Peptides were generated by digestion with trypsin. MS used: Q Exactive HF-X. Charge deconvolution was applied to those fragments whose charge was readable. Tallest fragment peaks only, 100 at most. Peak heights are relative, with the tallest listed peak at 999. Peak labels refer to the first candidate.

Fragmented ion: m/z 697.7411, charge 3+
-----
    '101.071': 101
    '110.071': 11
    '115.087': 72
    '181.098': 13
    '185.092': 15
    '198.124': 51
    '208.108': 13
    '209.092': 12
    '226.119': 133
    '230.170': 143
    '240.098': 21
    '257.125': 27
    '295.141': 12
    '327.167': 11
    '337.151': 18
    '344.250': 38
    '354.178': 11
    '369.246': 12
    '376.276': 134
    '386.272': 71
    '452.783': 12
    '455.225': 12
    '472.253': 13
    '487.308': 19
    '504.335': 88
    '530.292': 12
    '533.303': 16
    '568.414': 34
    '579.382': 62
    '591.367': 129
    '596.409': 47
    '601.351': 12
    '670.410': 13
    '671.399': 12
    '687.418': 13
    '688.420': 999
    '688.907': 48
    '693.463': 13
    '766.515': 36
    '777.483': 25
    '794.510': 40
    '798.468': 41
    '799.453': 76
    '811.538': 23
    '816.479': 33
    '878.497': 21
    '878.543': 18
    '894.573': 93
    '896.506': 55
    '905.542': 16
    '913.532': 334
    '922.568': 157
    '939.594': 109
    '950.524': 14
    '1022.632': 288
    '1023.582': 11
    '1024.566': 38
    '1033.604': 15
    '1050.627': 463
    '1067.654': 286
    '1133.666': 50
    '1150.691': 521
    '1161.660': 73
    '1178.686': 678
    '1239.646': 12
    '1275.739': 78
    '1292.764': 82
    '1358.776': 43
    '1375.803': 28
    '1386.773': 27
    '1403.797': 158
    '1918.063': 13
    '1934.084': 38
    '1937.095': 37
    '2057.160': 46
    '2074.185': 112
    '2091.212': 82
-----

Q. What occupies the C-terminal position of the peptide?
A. Residue: lysine (K).

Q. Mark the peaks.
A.
| m/z | ion |
|---|---|
| 376.276 | y1 +K(+229.16) |
| 504.335 | y2 +Q |
| 591.367 | y3 +S |
| 688.420 | y4 +P |
| 816.479 | y5 +Q |
| 913.532 | y6 +P |
| 386.272 | b1 +(+229.16)-R |
| 596.409 | b3 +PL |
| 693.463 | b4 +P |
| 794.510 | b5 +T |
| 922.568 | b6 +Q |
| 1050.627 | b7 +Q |
| 1178.686 | b8 +Q |
| 1275.739 | b9 +P |
| 1403.797 | b10 +Q |
| 487.308 | y2-17 |
| 670.410 | y4-18 |
| 671.399 | y4-17 |
| 798.468 | y5-18 |
| 799.453 | y5-17 |
| 896.506 | y6-17 |
| 1023.582 | y7-18 |
| 1024.566 | y7-17 |
| 579.382 | b3-17 |
| 777.483 | b5-17 |
| 905.542 | b6-17 |
| 452.783 | b6-18^2+ |
| 1033.604 | b7-17 |
| 1161.660 | b8-17 |
| 1386.773 | b10-17 |
| 568.414 | a3 |
| 766.515 | a5 |
| 894.573 | a6 |
| 1022.632 | a7 |
| 1150.691 | a8 |
| 1375.803 | a10 |
| 2091.212 | parent |
| 185.092 | internal PS |
| 198.124 | internal QP-28 |
| 226.119 | internal QP |
| 257.125 | internal QQ |
| 327.167 | internal PTQ |
| 354.178 | internal QQP |
| 455.225 | internal PTQQ |
| 101.071 | Q immonium |
| 230.170 | intact tag |

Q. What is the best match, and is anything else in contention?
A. (+229.16)-RPLPTQQQPQPSQK(+229.16)
Match confidence: confident, 99%

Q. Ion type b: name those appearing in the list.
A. b1, b3, b4, b5, b6, b7, b8, b9 and b10.

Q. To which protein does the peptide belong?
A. CXXC-type zinc finger protein 1 (CXXC1, Q9P0U4), residues 237 to 250.

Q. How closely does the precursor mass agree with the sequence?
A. The theoretical m/z is 697.7407, which gives an error of +0.6 ppm.